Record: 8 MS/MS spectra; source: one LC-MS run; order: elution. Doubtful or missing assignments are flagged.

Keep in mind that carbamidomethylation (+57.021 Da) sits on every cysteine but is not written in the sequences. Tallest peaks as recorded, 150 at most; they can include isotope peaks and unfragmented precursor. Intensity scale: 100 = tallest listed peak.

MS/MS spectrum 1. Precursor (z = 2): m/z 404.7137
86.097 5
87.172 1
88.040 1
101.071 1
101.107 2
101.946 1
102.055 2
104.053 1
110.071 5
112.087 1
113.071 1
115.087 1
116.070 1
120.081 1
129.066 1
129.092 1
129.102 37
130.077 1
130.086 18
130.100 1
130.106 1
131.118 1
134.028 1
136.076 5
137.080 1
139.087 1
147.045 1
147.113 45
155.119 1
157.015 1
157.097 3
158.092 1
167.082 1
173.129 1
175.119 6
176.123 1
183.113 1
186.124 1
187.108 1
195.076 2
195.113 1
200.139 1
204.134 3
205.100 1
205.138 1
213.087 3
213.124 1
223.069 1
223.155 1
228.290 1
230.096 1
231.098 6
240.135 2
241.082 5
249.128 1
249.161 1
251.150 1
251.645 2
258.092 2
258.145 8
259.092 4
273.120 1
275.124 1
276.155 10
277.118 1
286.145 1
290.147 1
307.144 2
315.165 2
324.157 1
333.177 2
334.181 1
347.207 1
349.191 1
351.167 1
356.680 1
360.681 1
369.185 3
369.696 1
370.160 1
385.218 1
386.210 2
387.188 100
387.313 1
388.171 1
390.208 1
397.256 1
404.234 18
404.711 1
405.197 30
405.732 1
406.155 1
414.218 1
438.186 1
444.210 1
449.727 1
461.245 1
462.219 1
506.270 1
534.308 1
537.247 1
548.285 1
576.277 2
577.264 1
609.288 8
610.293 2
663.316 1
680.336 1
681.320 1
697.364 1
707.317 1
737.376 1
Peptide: AKFEEGK (about even)
Observed mass: 807.413 Da
Peak labels: 101.107: imm K, 102.055: imm E, 120.081: imm F, 129.102: y(1)-H2O, 130.086: y(1)-NH3, 147.113: y(1), 183.113: b(2)-NH3, 186.124: y(2)-H2O, 187.108: y(2)-NH3, 200.139: b(2), 204.134: y(2), 205.138: y(2) 13C, 315.165: y(3)-H2O, 333.177: y(3), 334.181: y(3) 13C, 347.207: b(3), 360.681: y(6)-NH3 2+, 404.711: precursor 2+, 444.210: y(4)-H2O, 462.219: y(4), 609.288: y(5), 610.293: y(5) 13C, 737.376: y(6)
Likely interfering peptide: TMDASQR (2+, m/z 404.68): 175.119: y(1), 390.208: y(3), 461.245: y(4), 576.277: y(5), 707.317: y(6)

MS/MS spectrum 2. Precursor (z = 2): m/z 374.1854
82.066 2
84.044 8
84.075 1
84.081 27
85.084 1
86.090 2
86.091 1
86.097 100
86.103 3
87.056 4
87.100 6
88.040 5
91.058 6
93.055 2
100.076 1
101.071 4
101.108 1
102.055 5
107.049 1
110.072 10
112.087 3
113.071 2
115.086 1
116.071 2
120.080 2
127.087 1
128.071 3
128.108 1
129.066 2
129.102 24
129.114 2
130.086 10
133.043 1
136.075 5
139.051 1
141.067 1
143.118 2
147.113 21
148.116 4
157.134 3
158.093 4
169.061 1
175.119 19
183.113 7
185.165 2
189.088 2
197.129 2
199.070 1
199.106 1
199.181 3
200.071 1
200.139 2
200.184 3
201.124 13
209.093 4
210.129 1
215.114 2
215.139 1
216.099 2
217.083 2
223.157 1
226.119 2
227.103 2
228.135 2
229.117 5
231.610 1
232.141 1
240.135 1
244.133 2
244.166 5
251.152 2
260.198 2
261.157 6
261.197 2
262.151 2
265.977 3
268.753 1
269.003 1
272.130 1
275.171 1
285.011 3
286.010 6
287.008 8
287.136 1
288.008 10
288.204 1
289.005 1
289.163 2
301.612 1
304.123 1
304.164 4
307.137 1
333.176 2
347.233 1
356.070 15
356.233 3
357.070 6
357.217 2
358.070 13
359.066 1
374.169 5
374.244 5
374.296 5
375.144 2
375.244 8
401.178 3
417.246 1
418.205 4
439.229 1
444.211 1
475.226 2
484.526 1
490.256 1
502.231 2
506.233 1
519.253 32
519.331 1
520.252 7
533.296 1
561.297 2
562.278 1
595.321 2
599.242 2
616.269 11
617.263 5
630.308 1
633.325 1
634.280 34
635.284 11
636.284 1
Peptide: unknown
Observed mass: 746.356 Da

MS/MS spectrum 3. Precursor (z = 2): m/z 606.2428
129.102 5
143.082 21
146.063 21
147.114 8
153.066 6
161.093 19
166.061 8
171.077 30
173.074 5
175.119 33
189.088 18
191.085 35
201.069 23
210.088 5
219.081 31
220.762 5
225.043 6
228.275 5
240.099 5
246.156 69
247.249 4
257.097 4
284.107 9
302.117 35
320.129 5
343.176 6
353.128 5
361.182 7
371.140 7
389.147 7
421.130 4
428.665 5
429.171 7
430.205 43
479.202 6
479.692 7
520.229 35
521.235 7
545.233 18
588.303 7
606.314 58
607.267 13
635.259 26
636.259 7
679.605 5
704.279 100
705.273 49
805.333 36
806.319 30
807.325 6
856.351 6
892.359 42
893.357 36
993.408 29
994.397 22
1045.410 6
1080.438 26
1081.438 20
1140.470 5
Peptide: no peptide assigned
Observed mass: 1210.471 Da

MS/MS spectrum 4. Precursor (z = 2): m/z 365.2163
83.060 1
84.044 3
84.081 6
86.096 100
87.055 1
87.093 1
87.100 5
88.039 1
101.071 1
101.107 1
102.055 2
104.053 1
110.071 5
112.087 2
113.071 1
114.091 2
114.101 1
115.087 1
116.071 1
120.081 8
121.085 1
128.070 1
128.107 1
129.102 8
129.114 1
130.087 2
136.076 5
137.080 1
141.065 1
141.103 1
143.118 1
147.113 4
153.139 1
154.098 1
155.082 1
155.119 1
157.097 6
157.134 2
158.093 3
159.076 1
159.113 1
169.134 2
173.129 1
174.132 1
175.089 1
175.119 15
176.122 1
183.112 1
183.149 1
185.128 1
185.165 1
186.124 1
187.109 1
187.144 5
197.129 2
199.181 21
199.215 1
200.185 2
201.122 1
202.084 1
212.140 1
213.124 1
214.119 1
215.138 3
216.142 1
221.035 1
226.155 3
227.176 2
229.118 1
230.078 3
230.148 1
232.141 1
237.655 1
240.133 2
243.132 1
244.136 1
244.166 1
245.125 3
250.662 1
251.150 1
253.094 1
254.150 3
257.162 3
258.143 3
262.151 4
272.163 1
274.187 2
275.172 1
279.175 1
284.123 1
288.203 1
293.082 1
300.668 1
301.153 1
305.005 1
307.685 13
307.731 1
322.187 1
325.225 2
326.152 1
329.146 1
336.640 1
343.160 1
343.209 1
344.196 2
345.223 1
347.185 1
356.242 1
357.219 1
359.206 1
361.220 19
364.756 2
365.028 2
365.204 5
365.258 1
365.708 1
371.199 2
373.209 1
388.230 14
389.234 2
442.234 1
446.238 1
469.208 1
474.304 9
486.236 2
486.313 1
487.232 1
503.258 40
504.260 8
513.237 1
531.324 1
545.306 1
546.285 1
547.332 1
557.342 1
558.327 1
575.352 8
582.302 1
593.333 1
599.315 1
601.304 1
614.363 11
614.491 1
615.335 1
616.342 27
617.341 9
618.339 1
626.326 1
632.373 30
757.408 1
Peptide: LISGPSR (less likely) or LLAGAER (less likely)
Observed mass: 728.418 Da
Peak labels for the first candidate: 86.096: imm L/I, 87.100: imm L/I 13C, 112.087: imm R-NH3, 129.114: imm R, 155.082: int(GP), 158.093: y(1)-NH3, 173.129: int(IS-CO), 175.119: y(1), 176.122: y(1) 13C, 183.112: int(IS-H2O), 199.181: a(2), 200.185: a(2) 13C, 201.122: int(IS), 227.176: b(2), 240.133: int(ISG-H2O), 245.125: y(2)-NH3, 258.143: int(ISG), 262.151: y(2), 329.146: int(SGPS), 359.206: y(3), 486.236: y(5)-NH3, 503.258: y(5), 504.260: y(5) 13C, 599.315: y(6)-NH3, 616.342: y(6), 617.341: y(6) 13C, 618.339: y(6) 13C2

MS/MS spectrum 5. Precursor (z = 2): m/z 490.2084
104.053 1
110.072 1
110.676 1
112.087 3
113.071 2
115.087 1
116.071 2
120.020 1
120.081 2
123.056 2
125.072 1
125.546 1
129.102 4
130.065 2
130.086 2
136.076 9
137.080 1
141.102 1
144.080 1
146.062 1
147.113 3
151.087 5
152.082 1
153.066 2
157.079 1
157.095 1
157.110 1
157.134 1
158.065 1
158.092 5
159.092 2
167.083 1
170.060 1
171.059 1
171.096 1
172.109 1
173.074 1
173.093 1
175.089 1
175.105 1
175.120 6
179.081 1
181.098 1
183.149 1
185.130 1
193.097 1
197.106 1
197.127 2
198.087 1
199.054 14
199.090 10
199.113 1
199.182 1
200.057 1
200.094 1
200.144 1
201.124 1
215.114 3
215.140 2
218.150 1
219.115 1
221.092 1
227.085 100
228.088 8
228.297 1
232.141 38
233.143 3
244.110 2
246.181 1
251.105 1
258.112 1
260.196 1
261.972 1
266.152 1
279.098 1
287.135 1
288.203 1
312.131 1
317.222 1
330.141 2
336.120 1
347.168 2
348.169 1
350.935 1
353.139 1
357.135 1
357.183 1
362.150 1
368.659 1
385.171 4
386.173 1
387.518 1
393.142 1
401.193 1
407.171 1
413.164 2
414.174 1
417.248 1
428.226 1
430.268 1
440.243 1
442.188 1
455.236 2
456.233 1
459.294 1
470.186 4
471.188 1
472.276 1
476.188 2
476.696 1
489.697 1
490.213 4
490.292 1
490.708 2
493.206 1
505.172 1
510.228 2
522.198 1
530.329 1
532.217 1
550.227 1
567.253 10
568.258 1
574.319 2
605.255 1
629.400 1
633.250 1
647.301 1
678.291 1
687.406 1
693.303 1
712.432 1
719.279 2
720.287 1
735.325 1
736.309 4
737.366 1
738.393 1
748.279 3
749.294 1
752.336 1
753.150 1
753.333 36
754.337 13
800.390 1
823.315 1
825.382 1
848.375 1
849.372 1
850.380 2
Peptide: DGEAPYDGR (about even)
Observed mass: 978.402 Da
Peak labels: 112.087: imm R-NH3, 136.076: imm Y, 137.080: imm Y 13C, 157.110: y(1)-H2O, 158.092: y(1)-NH3, 175.120: y(1), 215.114: y(2)-NH3, 232.141: y(2), 233.143: y(2) 13C, 330.141: y(3)-NH3, 336.120: int(YDG), 347.168: y(3), 348.169: y(3) 13C, 470.186: b(5), 471.188: b(5) 13C, 490.213: precursor 2+, 493.206: y(4)-NH3, 510.228: y(4), 605.255: a(6), 633.250: b(6), 720.287: a(7), 748.279: b(7)

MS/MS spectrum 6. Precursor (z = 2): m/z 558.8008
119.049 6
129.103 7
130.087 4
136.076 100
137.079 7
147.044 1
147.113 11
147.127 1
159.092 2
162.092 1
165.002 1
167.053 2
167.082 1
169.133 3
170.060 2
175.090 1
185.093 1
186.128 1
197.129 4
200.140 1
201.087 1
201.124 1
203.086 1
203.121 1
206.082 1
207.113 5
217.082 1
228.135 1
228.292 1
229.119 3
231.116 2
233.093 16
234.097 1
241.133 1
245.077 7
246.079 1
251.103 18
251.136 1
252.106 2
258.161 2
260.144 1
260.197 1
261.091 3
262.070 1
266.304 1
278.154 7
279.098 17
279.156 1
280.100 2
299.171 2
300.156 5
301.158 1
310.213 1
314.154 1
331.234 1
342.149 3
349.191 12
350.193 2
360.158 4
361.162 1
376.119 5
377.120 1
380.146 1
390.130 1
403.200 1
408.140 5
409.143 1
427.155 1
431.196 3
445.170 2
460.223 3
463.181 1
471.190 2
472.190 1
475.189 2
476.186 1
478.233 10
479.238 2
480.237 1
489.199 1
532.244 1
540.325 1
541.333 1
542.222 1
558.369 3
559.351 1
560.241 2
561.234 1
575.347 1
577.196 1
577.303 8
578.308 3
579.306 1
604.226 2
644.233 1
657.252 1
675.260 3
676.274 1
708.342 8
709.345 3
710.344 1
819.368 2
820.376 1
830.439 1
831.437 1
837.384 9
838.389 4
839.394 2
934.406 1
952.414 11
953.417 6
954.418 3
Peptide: unidentified
Observed mass: 1115.587 Da
A peptide near this m/z would explain some peaks: YDEMVEAMK (2+, m/z 558.24): 147.113: y(1), 278.154: y(2), 279.098: b(2), 349.191: y(3), 408.140: b(3), 478.233: y(4), 577.303: y(5), 708.342: y(6), 837.384: y(7), 952.414: y(8)

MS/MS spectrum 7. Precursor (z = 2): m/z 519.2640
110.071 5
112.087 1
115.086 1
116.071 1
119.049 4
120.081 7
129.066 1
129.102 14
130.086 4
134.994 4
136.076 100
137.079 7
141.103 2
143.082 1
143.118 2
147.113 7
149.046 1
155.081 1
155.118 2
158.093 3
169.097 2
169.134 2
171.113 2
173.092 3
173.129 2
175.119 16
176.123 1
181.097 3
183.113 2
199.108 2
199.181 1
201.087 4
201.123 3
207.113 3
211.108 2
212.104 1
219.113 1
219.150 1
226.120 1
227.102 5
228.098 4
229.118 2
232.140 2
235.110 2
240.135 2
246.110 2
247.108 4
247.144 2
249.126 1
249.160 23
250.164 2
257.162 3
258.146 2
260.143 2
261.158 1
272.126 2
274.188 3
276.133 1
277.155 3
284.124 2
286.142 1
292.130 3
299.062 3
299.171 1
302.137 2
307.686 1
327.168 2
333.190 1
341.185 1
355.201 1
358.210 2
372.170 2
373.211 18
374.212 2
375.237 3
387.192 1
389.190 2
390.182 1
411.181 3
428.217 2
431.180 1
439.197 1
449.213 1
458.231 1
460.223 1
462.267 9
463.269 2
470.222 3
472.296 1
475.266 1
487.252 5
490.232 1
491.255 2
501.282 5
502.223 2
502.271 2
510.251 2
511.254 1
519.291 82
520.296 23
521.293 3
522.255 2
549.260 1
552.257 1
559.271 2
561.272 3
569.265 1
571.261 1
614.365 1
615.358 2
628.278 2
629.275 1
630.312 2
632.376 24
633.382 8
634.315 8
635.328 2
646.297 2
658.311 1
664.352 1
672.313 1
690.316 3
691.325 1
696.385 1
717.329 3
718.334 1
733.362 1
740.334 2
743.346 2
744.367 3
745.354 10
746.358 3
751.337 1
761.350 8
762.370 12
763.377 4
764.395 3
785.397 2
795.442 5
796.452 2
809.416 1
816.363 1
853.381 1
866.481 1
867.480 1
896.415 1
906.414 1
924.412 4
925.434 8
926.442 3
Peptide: unidentified
Observed mass: 1036.513 Da
A peptide near this m/z would explain some peaks: MKETAEAYLGSTVR (3+, m/z 519.26): 175.119: y(1), 260.143: b(2), 274.188: y(2), 375.237: y(3), 462.267: y(4), 490.232: b(4), 519.291: y(5), 561.272: b(5), 632.376: y(6), 690.316: b(6), 761.350: b(7), 924.412: b(8)

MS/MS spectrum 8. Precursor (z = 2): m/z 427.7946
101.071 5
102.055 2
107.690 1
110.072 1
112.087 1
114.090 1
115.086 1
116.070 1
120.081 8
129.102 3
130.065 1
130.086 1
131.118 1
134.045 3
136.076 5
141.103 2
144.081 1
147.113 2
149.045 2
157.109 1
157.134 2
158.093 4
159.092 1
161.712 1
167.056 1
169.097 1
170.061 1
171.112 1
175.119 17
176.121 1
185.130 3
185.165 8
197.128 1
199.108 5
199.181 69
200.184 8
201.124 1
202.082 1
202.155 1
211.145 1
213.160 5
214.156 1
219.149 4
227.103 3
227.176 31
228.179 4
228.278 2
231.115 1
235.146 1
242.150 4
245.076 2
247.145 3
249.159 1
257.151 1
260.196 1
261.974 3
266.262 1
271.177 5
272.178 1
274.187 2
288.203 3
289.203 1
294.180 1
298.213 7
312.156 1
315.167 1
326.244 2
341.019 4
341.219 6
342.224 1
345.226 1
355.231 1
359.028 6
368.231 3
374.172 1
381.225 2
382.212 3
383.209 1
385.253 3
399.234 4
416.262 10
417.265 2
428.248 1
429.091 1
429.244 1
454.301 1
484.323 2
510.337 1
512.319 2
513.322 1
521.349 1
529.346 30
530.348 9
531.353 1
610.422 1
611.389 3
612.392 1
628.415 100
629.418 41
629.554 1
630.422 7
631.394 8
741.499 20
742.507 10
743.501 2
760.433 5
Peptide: IIVLQLR (almost certain)
PTMs: none
Mass error: -0.3 ppm
Observed mass: 853.575 Da
Peak labels: 101.071: imm Q, 112.087: imm R-NH3, 157.109: y(1)-H2O, 158.093: y(1)-NH3, 175.119: y(1), 176.121: y(1) 13C, 185.165: int(IV-CO), 199.181: a(2), 200.184: a(2) 13C, 213.160: int(IV), 214.156: int(LQ-CO), 227.176: b(2), 228.179: b(2) 13C, 242.150: int(LQ), 271.177: y(2)-NH3, 272.178: y(2)-NH3 13C, 288.203: y(2), 289.203: y(2) 13C, 326.244: b(3), 341.219: int(VLQ), 342.224: int(VLQ) 13C, 399.234: y(3)-NH3, 416.262: y(3), 417.265: y(3) 13C, 454.301: int(IVLQ), 512.319: y(4)-NH3, 513.322: y(4)-NH3 13C, 529.346: y(4), 530.348: y(4) 13C, 531.353: y(4) 13C2, 611.389: y(5)-NH3, 612.392: y(5)-NH3 13C, 628.415: y(5), 629.418: y(5) 13C, 630.422: y(5) 13C2, 741.499: y(6), 742.507: y(6) 13C

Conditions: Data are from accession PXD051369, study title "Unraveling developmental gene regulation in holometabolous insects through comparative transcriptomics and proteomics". The biological material was derived from Bombyx mori. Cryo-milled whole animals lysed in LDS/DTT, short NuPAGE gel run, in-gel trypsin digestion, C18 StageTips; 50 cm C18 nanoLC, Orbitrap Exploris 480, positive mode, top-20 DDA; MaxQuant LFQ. Sample conditions: material: whole animal; time: egg, freshly laid (white); stage: egg. The protein sample was treated with trypsin for digestion. Mass spectrometer: Orbitrap Exploris 480. Fragmentation method: HCD.